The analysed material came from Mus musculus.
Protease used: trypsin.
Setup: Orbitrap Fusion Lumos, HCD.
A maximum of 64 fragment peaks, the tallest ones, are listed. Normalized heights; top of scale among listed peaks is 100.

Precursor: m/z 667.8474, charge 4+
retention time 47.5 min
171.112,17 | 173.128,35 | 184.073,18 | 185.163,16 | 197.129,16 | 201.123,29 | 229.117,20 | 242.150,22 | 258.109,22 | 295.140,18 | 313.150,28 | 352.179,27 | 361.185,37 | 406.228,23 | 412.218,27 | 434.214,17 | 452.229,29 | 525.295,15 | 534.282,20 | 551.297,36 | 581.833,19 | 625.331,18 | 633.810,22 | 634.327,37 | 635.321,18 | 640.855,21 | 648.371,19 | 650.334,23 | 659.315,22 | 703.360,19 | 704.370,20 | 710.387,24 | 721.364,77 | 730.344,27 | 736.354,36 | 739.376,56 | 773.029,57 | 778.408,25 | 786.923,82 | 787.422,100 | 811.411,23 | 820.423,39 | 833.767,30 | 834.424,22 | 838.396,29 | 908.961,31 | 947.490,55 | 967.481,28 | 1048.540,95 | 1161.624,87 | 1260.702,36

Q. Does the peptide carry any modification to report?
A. Yes. Modification(s): a diglycine remnant of ubiquitin on K21.

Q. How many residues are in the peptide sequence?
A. Length: 25 residues.

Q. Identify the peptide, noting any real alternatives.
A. HGIGSVTSIDEPSQVITGNQK(gg)ATSK
Conf.: almost certain
Runners-up: none close

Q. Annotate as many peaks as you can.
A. internal GI at 171.112 | internal VT-28 at 173.128 | internal VT at 201.123 | internal ID at 229.117 | internal PSQ-18 at 295.140 | internal PSQ at 313.150 | b8-18^2 at 361.185 | y4 at 406.228 | internal PSQV at 412.218 | b5-18 at 434.214 | b5 at 452.229 | b6 at 551.297 | b7-18 at 634.327 | y5 at 648.371 | b8-18 at 721.364 | b8 at 739.376 | y14-17^2 at 778.408 | y14^2 at 786.923 | y14^2 M+1 at 787.422 | y16^2 at 908.961 | y8 at 947.490 | b10 at 967.481 | y9 at 1048.540 | y10 at 1161.624 | y11 at 1260.702

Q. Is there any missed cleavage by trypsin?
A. No, none.

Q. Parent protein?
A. Protein phosphatase 1 regulatory subunit 3A (Ppp1r3a, Q99MR9), residues 814 to 838.

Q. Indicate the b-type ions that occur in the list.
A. b5, b6, b8 and b10.

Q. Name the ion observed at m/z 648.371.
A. You are looking at y5 at m/z 648.371, which corresponds to the last 5 residues (KATSK), charge 1+.